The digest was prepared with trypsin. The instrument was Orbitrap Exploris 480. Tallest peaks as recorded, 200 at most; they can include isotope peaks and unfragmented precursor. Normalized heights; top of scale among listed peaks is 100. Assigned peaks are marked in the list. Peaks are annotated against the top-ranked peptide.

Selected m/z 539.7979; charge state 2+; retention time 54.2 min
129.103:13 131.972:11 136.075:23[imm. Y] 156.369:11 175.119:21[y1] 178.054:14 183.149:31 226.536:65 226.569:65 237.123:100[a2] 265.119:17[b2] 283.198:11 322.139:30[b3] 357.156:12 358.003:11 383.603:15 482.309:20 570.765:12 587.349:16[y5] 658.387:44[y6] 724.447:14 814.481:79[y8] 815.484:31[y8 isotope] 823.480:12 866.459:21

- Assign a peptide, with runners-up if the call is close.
  1. TYGVAGIIER, firm

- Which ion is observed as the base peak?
  That peak, m/z 237.123, is a2: the first 2 residues (TY), charge 1+, minus CO.

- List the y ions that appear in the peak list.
  y1, y5, y6 and y8.

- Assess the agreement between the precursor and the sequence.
  The calculated value is m/z 539.7982, and the resulting error is -0.6 ppm.